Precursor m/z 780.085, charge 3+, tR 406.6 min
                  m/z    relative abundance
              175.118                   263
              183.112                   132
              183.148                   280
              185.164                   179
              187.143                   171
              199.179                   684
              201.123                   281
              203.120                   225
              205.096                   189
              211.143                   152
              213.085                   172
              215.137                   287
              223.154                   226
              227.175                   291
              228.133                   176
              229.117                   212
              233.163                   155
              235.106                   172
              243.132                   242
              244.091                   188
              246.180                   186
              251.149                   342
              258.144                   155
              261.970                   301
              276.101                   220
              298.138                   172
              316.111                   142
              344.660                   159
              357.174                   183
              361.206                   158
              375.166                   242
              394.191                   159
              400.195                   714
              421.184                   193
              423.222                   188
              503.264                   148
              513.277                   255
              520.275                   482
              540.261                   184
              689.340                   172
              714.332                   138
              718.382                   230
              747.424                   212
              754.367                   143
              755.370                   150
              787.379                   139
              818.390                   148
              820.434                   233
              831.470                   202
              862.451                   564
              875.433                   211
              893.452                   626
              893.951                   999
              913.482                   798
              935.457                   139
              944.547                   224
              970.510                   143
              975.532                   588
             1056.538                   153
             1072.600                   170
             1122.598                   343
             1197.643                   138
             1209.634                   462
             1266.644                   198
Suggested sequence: YVHLPAEEIDVQLLQDATRK
Posterior probability: 0.90
PTMs: none | Formula: C104H168N28O33 | Theoretical neutral mass: 2337.2329 Da | Explained intensity: 19% | Source protein: U6 snRNA-associated Sm-like protein LSm2 (TRIADDRAFT_53171, B3RNH8) | Location: 69-88 | Residues the ladder does not order: Y1-H3, P5-V11, Q15-K20
Peak labels:
| m/z | ion |
|---|---|
| 400.195 | b3 |
| 513.277 | b4 |
| 689.340 | b12-NH3++ |
| 718.382 | y6 |
| 820.434 | y14-H2O++ |
| 831.470 | y7 |
| 913.482 | y16++ |
| 944.547 | y8 |
| 1072.600 | y9 |
| 1266.644 | b11 |

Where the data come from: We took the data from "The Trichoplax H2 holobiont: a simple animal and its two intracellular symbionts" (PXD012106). The sample was prepared from Trichoplax sp. H2. The sample: material: whole animals. enzyme=trypsin. Instrument: Q Exactive, HCD.